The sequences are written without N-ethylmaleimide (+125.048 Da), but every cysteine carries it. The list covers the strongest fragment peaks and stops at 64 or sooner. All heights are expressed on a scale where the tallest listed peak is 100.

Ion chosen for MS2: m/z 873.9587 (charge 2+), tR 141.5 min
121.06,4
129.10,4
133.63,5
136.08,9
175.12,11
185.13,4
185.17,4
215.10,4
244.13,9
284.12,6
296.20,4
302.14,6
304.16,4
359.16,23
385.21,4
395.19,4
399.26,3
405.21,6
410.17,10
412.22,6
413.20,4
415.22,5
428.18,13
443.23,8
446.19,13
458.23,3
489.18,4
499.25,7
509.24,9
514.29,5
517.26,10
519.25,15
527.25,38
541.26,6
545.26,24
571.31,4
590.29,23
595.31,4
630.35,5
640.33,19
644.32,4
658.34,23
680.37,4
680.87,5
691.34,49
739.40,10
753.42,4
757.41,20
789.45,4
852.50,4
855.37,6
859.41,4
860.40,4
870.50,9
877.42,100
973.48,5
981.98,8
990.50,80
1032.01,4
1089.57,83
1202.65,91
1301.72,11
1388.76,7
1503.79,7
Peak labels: 175.12: y1, 215.10: internal VD, 244.13: b3, 284.12: internal VDS-H2O, 302.14: internal VDS, 304.16: y2, 359.16: b4, 399.26: internal SVIV, 405.21: y3, 415.22: internal DSVI, 428.18: b5-H2O, 446.19: b5, 517.26: a6, 519.25: y4, 527.25: b6-H2O, 545.26: b6, 590.29: y5, 630.35: a7, 640.33: b7-H2O, 658.34: b7, 691.34: y6, 739.40: b8-H2O, 757.41: b8, 859.41: y7-H2O, 860.40: y7-NH3, 870.50: b9, 877.42: y7, 973.48: y8-NH3, 990.50: y8, 1089.57: y9, 1202.65: y10, 1301.72: y11, 1388.76: y12, 1503.79: y13
Peptide: SGVDSVIVLWTANTER
Estimated confidence: 99%
Mods: none
Elemental formula: C76H123N21O26
Calculated monoisotopic mass: 1745.8948 Da
Intensity explained: 83%
Bond coverage: 13 of 15
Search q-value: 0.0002
Source protein: Inositol-3-phosphate synthase (Inos, O97477)
Residues: 221-236
Species: Drosophila melanogaster
Neutral mass: 1745.903 Da
Residues the ladder does not order: S1-V3

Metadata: The analysed material came from Drosophila melanogaster. Sample details: strain: S2R+; material: cells; silac mix: Hakai knockdown (heavy) vs lacZ control knockdown (light), forward. Cleaved with trypsin. Run on Q Exactive Plus, fragmented with HCD.